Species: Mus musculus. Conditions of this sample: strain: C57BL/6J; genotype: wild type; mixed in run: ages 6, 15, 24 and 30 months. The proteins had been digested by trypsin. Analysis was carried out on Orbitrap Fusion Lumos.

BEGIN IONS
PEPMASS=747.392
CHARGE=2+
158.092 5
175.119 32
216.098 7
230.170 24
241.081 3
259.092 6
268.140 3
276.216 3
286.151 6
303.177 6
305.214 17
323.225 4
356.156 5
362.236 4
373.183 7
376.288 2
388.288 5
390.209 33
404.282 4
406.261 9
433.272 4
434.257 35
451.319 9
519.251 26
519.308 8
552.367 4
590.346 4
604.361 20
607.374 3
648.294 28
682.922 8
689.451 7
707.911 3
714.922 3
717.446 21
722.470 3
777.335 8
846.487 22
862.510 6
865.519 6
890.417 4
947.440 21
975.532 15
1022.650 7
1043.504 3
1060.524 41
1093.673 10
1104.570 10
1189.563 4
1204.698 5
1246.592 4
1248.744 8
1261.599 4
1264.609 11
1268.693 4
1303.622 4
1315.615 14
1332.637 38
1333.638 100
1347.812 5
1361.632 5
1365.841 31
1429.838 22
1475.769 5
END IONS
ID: (+304.21)-ELGIEEESQR 99%
Molecular formula: C56[13C]7H105N15[15N]2O24 | Monoisotopic mass: 1492.7694 Da | Intensity explained: 49% | Backbone bonds with an ion: 9 of 9 | Species: Mus musculus | Observed mass: 1492.769 Da | Residues the ladder does not order: none
Explained peaks:
  175.119 y1
  303.177 y2
  390.209 y3
  519.251 y4
  648.294 y5
  777.335 y6
  890.417 y7
  947.440 y8
  1060.524 y9
  434.257 b1
  604.361 b3
  717.446 b4
  846.487 b5
  975.532 b6
  1104.570 b7
  158.092 y1-NH3
  286.151 y2-NH3
  373.183 y3-NH3
  1043.504 y9-NH3
  406.261 a1
  689.451 a4
  216.098 internal SQ
  241.081 internal EE-H2O
  259.092 internal EE
  305.214 tag ion